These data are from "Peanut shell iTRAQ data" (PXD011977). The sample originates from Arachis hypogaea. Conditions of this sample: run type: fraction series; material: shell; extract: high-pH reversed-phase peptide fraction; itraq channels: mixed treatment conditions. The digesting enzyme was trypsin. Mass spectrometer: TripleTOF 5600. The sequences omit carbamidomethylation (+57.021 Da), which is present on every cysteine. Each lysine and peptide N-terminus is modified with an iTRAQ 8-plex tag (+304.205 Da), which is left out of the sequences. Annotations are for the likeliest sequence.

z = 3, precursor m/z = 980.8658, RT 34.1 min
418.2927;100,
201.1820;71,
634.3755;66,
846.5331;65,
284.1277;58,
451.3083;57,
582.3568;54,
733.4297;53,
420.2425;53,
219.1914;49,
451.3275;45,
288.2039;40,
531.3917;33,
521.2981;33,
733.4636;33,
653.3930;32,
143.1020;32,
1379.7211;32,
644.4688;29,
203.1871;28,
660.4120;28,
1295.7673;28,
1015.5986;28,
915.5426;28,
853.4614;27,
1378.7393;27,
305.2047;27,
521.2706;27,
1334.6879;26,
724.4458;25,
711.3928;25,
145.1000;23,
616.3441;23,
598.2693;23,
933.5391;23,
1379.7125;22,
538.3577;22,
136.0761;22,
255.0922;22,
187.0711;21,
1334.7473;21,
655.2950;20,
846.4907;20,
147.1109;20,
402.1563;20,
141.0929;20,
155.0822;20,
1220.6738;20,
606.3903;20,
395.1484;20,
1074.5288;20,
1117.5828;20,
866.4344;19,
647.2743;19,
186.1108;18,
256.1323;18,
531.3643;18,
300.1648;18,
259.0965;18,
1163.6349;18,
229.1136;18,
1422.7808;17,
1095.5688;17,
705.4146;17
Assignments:
- 420.2425: b1
- 582.3568: y2
- 634.3755: b3
- 653.3930: y3
- 655.2950: int PGELEE
- 724.4458: y4
- 733.4297: b4
- 846.5331: b5
- 853.4614: y5
- 915.5426: b6-H2O
- 933.5391: b6
- 1095.5688: y18-H2O++
- 1220.6738: b9
- 1334.6879: b10
- 1378.7393: y10
Candidates, best first:
  DTIVLSTGENVEPGELEEAAMK: 0.99
Molecular formula: C112[13C]14H210N30[15N]2O45S | Calculated monoisotopic mass: 2939.5259 Da | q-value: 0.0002 | Measured neutral mass: 2939.576 Da